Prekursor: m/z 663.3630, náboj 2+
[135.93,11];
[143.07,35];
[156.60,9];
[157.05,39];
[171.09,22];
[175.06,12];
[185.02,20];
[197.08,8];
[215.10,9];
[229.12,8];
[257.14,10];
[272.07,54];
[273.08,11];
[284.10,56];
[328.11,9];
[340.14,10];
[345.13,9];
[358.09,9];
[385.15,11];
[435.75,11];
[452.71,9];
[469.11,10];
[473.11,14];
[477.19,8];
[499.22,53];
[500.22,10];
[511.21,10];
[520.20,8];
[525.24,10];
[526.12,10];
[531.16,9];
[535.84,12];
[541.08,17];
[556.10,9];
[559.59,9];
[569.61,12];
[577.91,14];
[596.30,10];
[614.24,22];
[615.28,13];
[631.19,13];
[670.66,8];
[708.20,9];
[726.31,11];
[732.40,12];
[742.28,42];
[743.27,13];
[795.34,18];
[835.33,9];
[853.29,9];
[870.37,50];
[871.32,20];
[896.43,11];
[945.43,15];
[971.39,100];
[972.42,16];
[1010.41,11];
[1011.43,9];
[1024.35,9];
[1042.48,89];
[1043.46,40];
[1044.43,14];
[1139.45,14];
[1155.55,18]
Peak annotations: y1 (175.06) | y2 (272.07) | y3 (385.15) | y4 (499.22) | y5 (614.24) | y6 (742.28) | y7 (870.37) | y7(2+) (435.75) | y8 (971.39) | y9 (1042.48) | y10 (1155.55) | b2 (171.09) | b3 (284.10) | y1-H2O (157.05) | a2 (143.07) | y4+i (500.22) | y6+i (743.27) | y7+i (871.32) | y8+i (972.42) | y9+i (1043.46)
Suggested sequence: GIIATQQDNLPR, 99%
Mods: none | Chemical formula: C56H96N18O19 | Monoisotopic mass: 1324.7099 Da | From protein: Chlororespiratory reduction protein 7 (Tery_3543, Q10YP4) | Measured neutral mass: 1324.711 Da | Residues whose order the peaks leave open: G1-I2

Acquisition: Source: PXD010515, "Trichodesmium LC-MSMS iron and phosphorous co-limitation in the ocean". The analysed material came from Trichodesmium erythraeum IMS101. Experimental condition: strain: IMS101. The digesting enzyme was trypsin. Instrument = Orbitrap Fusion. Low-resolution MS/MS; allow 0.5 m/z on fragment masses.